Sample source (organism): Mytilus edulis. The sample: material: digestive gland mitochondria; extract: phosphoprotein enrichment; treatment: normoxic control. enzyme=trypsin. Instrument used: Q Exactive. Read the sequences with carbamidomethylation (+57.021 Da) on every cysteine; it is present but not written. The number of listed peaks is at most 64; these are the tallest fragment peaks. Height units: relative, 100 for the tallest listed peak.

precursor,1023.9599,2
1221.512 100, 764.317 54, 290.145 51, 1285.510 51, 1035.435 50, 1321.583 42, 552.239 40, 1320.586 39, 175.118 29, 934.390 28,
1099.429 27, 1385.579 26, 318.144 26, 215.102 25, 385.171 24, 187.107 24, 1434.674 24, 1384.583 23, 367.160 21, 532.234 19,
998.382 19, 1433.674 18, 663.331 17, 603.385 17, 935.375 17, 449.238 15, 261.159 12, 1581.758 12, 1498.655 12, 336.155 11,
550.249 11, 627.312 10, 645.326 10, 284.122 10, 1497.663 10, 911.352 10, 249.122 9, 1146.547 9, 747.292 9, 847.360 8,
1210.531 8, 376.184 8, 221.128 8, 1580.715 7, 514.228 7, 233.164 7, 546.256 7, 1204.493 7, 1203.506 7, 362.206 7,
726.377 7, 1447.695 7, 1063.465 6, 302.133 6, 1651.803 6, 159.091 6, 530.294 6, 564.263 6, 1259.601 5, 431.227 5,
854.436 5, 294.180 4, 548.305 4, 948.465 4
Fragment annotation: y1 +R 175.118; y2 +D 290.145; y4 +FD 552.239; y6 +PD 764.317; y7 +M[Oxidation] 911.352; y8 +S 998.382; y9 +T 1099.429; y10 +W 1285.510; y11 +V 1384.583; y12 +L 1497.663; b2 +DV 215.102; b3 +S 302.133; b5 +TF 550.249; b6 +L 663.331; y6-NH3 747.292; y7-CH4SO 847.360; y8-CH4SO 934.390; y9-CH4SO 1035.435; y10-CH4SO 1221.512; y11-CH4SO 1320.586; b3-H2O 284.122; b4-H2O 385.171; b5-H2O 532.234; b6-H2O 645.326; a2 187.107; int. TF-CO 221.128; int. FL-CO 233.164; int. TF 249.122; int. FL 261.159; int. STF-H2O 318.144; int. STF 336.155; int. TFL 362.206; int. STFL 449.238; W immonium 159.091; y11-CH4SO M+1 1321.583; y11 M+1 1385.579; y12 M+1 1498.655
Candidates:
#1 DVSTFLVWTSM[Oxidation]PDFDDR [very high, 99%]
Monoisotopic mass: 2045.9041 Da
Error: +0.6 ppm
Bond coverage: 12 of 16
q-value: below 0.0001
Source protein: CYC1 (MEDL_29731, A0A8S3S9P6)
Position in protein: 249-265
Taxon: Mytilus edulis
Order not shown by the fragments: D1-V2, T4-F5, P12-D13, F14-D15